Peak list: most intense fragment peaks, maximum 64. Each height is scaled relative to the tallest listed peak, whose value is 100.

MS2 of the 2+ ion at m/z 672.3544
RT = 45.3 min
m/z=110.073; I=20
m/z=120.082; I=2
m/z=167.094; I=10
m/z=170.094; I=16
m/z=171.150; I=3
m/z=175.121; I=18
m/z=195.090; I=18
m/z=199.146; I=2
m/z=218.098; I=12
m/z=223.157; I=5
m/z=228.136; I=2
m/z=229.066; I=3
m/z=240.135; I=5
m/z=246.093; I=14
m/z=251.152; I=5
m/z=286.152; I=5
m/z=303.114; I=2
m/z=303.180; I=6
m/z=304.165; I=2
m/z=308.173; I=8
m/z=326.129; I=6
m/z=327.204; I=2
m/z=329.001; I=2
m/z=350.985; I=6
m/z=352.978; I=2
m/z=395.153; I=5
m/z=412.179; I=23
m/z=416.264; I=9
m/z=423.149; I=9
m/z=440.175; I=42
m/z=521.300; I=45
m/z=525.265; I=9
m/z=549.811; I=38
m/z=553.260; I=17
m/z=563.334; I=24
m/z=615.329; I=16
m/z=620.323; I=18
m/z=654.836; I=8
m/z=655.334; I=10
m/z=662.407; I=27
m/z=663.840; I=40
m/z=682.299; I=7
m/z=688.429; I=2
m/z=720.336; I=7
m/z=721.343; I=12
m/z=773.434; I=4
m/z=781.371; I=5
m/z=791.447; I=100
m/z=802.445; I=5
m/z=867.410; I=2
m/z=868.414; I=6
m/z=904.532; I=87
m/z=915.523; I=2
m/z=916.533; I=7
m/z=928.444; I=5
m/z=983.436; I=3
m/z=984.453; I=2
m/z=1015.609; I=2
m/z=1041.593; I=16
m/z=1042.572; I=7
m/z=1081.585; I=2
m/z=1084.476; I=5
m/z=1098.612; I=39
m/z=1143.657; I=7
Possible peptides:
* NMGHIEVFLQR | 99%
Mods: none
Theoretical neutral mass: 1342.6816 Da
Matched intensity: 82%
Bond coverage: 10 of 10
Protein's organism: Homo sapiens
Identified fragments: 175.121 (y1) | 303.180 (y2) | 416.264 (y3) | 563.334 (y4) | 662.407 (y5) | 791.447 (y6) | 904.532 (y7) | 1041.593 (y8) | 521.300 (y8^2+) | 1098.612 (y9) | 549.811 (y9^2+) | 615.329 (y10^2+) | 246.093 (b2) | 303.114 (b3) | 440.175 (b4) | 553.260 (b5) | 682.299 (b6) | 781.371 (b7) | 928.444 (b8) | 286.152 (y2-NH3) | 773.434 (y6-H2O) | 1081.585 (y9-NH3) | 229.066 (b2-NH3) | 423.149 (b4-NH3) | 218.098 (a2) | 412.179 (a4) | 525.265 (a5) | 663.840 (precursor-NH3^2+) | 167.094 (internal-GH-CO) | 195.090 (internal-GH) | 223.157 (internal-HI-CO) | 251.152 (internal-HI) | 308.173 (internal-GHI) | 326.129 (internal-MGH) | 110.073 (imm H) | 120.082 (imm F)

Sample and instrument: Organism(s): Homo sapiens. Fragmentation was carried out by HCD.